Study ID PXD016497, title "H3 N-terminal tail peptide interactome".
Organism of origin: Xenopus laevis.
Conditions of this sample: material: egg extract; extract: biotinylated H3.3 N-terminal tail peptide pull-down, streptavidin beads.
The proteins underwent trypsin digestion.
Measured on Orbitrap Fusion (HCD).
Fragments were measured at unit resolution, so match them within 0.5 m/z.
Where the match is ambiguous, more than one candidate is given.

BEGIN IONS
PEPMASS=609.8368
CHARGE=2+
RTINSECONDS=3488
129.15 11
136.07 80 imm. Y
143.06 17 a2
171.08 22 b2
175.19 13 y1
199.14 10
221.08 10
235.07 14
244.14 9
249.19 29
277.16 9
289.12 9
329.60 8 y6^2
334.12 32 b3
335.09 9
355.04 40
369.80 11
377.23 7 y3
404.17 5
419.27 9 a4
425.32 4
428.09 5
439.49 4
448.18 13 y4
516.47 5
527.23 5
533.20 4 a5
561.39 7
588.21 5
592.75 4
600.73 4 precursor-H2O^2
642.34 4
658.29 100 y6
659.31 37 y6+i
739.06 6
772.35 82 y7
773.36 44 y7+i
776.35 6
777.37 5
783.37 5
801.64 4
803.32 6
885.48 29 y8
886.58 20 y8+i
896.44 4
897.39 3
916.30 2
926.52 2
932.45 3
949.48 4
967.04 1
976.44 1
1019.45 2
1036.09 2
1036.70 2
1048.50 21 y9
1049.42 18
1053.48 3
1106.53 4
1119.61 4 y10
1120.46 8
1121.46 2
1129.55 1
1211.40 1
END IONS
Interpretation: VAYINPIAMAR
Probability correct: 99%
Modified residues: none | Molecular formula: C55H91N15O14S | Calculated monoisotopic mass: 1217.6591 Da | Intensity explained: 64% | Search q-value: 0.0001 | Taxon: Xenopus laevis | Precursor neutral mass: 1217.659 Da | Order not fixed by the main ion series: P6-I7, M9-A10